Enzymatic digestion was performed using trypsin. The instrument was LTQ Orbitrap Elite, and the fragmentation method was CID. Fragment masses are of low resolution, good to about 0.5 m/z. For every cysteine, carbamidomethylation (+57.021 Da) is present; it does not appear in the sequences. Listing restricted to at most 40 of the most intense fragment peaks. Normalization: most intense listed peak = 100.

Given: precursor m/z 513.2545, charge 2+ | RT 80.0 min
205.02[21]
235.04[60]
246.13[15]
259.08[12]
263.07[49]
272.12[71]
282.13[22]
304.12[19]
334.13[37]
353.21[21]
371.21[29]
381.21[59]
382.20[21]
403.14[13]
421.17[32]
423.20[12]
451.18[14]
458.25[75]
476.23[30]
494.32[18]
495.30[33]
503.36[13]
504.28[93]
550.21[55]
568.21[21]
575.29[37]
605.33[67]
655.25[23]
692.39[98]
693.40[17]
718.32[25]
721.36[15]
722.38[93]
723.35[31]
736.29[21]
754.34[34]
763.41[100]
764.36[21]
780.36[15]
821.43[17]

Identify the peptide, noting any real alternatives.
1. DFASFSVPR: 0.99

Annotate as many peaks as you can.
235.04 [a2]; 263.07 [b2]; 272.12 [y2]; 334.13 [b3]; 353.21 [y3-H2O]; 371.21 [y3]; 403.14 [b4-H2O]; 421.17 [b4]; 458.25 [y4]; 504.28 [p-H2O++]; 550.21 [b5-H2O]; 568.21 [b5]; 605.33 [y5]; 655.25 [b6]; 692.39 [y6]; 693.40 [y6 isotope]; 736.29 [b7-H2O]; 754.34 [b7]; 763.41 [y7]; 764.36 [y7 isotope]

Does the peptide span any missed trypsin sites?
No site was missed.